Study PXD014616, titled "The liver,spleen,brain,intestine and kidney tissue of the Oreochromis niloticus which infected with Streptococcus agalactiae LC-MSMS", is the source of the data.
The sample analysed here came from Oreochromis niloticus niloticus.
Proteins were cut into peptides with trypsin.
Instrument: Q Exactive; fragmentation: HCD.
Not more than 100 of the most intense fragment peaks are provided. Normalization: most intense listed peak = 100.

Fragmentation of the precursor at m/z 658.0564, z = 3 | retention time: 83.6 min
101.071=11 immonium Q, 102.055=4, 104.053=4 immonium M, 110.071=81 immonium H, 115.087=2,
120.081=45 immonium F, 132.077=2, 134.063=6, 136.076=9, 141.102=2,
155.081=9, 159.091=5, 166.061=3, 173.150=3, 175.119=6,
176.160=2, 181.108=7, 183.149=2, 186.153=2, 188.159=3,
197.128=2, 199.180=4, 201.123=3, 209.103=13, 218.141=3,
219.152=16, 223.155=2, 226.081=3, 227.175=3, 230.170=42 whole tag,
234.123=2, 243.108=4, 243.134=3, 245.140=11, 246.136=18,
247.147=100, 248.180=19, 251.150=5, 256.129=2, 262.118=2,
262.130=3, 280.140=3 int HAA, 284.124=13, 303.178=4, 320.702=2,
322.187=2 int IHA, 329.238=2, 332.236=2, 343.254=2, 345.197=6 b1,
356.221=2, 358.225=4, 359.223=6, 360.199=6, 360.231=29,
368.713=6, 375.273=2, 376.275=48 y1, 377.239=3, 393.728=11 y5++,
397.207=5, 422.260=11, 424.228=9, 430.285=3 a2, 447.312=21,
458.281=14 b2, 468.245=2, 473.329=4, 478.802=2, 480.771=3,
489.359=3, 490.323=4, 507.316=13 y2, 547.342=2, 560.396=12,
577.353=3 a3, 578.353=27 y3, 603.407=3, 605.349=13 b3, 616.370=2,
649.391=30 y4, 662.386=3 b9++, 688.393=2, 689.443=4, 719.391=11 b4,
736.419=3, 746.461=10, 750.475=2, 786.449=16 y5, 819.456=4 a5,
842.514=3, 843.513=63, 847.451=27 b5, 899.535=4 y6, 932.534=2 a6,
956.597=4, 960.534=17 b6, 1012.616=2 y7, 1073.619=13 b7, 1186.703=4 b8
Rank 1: (+229.16)-DLFNQLLIHAAMK(+229.16) (0.99)
Mods: a TMT 6/10/11-plex tag on the N-terminus and a TMT 6/10/11-plex tag on K13; Chemical formula: C85[13C]8H152N20[15N]2O22S; Mass error: +4.7 ppm; Intensity explained: 46%; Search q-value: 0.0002; Source protein: Tetratricopeptide repeat protein 38 (TTC38, A0A669B1C0); Taxon: Oreochromis niloticus